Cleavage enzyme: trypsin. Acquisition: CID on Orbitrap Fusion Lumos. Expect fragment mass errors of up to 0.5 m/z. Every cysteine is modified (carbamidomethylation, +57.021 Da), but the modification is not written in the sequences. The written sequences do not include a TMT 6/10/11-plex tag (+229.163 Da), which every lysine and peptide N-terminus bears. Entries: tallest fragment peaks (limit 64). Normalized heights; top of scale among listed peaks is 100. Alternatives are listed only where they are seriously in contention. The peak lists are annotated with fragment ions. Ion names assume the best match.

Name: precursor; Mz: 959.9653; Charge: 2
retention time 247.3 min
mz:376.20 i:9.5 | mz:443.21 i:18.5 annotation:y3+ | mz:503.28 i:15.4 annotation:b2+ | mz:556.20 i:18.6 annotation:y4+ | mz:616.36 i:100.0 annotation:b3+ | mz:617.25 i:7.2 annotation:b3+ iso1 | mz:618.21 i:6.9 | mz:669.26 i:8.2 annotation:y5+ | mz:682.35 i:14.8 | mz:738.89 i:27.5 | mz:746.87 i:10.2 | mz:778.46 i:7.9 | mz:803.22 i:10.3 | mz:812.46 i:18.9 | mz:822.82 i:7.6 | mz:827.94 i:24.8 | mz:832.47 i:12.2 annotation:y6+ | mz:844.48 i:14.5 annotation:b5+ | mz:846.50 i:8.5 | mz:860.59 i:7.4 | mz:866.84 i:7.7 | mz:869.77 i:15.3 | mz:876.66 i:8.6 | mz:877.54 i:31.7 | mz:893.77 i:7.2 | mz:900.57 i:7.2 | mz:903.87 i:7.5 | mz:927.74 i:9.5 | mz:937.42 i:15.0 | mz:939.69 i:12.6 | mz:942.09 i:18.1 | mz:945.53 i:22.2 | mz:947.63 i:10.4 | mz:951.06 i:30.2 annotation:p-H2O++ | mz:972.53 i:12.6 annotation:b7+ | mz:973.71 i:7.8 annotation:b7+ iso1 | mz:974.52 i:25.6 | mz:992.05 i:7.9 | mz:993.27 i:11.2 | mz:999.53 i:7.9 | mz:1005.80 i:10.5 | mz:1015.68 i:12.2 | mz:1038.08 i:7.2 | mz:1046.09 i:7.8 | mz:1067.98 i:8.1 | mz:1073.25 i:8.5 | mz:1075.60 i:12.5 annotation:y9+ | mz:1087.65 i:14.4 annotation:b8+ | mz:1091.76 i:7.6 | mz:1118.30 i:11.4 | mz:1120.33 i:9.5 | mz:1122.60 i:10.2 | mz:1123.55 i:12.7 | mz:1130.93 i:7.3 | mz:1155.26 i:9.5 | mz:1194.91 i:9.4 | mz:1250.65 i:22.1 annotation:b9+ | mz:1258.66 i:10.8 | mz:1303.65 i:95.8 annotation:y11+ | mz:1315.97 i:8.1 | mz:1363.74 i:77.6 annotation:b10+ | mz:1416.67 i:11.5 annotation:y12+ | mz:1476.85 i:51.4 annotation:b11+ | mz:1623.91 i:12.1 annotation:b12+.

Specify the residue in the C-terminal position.
Tyrosine, Y.

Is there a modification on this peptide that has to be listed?
Yes, it bears oxidation on M12.

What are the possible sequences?
SWLPMGADYIIM(+15.99)NY - 99%

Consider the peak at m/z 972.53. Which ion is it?
The peak at m/z 972.53 comes from b7+, that is, the first 7 residues (SWLPMGA), charge 1+.

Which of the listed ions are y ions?
y3, y4, y5, y6, y9, y11 and y12.

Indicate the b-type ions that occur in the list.
b2, b3, b5, b7, b8, b9, b10, b11 and b12.